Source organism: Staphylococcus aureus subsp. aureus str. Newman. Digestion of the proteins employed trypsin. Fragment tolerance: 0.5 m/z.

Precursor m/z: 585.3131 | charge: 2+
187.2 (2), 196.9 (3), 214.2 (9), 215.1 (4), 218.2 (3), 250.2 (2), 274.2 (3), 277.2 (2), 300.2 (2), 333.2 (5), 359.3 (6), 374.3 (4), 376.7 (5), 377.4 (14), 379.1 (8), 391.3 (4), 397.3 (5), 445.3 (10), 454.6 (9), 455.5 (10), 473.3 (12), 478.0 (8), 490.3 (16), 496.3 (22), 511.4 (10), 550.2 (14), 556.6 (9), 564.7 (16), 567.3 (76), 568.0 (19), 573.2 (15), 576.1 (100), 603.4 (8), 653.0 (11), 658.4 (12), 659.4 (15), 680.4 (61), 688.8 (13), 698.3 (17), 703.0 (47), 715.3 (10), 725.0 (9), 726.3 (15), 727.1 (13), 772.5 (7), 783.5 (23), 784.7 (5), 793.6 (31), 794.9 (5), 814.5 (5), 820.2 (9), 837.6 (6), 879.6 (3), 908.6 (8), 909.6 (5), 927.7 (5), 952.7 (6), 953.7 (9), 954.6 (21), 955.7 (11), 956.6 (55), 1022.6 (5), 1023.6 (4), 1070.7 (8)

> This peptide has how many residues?
10 residues in total.

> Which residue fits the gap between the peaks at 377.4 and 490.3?
The gap is 112.9, which matches leucine or isoleucine (L/I), residue mass 113.1.

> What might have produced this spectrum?
VNYLLAYDAK [high, 99%]

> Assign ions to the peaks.
218.2 y2+; 333.2 y3+; 496.3 y4+; 567.3 y5+; 680.4 y6+; 793.6 y7+; 397.3 y7++; 956.6 y8+; 1070.7 y9+; 214.2 b2+; 377.4 b3+; 490.3 b4+; 603.4 b5+; 837.6 b7+; 952.7 b8+; 1023.6 b9+; 359.3 b3-H2O+; 473.3 b4-NH3+; 576.1 prec-H2O++

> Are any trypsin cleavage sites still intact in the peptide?
No missed cleavages.